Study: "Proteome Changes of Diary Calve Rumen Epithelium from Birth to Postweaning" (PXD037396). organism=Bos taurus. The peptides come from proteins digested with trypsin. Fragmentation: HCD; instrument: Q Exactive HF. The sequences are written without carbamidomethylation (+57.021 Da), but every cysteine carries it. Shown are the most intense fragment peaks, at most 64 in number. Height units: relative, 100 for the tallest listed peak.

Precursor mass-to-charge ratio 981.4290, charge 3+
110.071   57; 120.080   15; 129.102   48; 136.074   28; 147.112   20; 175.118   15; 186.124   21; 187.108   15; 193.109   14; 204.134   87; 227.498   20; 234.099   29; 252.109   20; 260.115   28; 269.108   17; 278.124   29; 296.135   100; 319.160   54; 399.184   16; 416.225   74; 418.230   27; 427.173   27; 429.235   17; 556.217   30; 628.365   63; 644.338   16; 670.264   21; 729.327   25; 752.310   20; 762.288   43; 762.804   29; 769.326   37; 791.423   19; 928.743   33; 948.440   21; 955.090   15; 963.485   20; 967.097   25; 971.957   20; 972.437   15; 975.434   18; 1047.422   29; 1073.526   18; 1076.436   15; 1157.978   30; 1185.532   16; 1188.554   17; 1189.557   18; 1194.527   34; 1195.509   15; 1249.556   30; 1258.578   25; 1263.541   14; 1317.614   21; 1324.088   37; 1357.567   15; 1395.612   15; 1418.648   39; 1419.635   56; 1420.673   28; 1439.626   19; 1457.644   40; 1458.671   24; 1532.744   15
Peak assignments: 147.112 (y1), 204.134 (y2), 319.160 (y3), 418.230 (y4), 628.365 (y6), 791.423 (y7), 1457.644 (y13), 729.327 (y13 2+), 948.440 (y16 2+), 1258.578 (y21 2+), 1324.088 (y22 2+), 928.743 (y23 3+), 296.135 (b3), 427.173 (b4), 556.217 (b5), 670.264 (b6), 769.326 (b7), 1047.422 (b9), 1357.567 (b11), 1076.436 (b18 2+), 1157.978 (b19 2+), 129.102 (y1-H2O), 186.124 (y2-H2O), 187.108 (y2-NH3), 1439.626 (y13-H2O), 1185.532 (y20-NH3 2+), 1249.556 (y21-H2O 2+), 278.124 (b3-H2O), 752.310 (b7-NH3), 975.434 (precursor-H2O 3+), 269.108 (int HM), 110.071 (imm(H)), 120.080 (imm(F)), 136.074 (imm(Y))
Sequence: GTHMENVYDFYKPDVTSEYPLVDGK + a calcium ion in place of two protons (+37.947 Da) (site open) (0.90)
From protein: Hydroxymethylglutaryl-CoA synthase, mitochondrial (HMGCS2, Q2KIE6)